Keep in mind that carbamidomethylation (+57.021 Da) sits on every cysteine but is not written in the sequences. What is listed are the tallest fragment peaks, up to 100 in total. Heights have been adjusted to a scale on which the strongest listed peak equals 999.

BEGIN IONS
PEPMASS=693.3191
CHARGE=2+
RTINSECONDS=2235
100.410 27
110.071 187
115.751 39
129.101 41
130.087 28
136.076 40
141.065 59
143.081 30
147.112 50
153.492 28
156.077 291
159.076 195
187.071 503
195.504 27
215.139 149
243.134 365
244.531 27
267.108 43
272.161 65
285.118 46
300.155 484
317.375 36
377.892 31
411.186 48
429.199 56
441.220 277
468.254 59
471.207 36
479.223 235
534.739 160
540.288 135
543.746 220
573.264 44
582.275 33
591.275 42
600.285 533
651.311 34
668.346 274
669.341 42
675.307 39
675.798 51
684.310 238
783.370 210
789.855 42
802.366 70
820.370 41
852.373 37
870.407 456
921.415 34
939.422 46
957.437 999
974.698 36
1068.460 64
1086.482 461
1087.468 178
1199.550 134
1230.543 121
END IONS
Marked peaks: y8 (957.44) | y10++ (600.29) | b2 (187.07) | b3 (300.16) | y9 (1086.48) | y7 (870.41) | internal EL (243.13) | y1 (156.08) | y3 (441.22) | y5 (668.35) | p-H2O++ (684.31) | y8++ (479.22) | y9++ (543.75) | y6 (783.37) | a2 (159.08) | H immonium (110.07) | y9-H2O++ (534.74) | internal EL-CO (215.14) | y4 (540.29) | a3 (272.16) | y9-H2O (1068.46) | b4 (429.20) | b4-H2O (411.19) | y2 (285.12) | y8-H2O (939.42) | y2-H2O (267.11) | y10-H2O++ (591.28)
Best hit: GELESSDQVREH
Confidence: 99%
Other possibilities: -
Modifications: none
Explained intensity: 82%
Backbone bonds with an ion: 10 of 11
Protein: Ribosome-binding protein 1 (RRBP1, Q9P2E9)
Organism: Homo sapiens
Measured neutral mass: 1384.624 Da
Residues the ladder does not order: G1-E2

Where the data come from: Material from Homo sapiens was analysed. Sample details: material: colorectal tissue, microdissected cells (FFPE); clinical group: adenoma. The spectra were recorded with HCD fragmentation.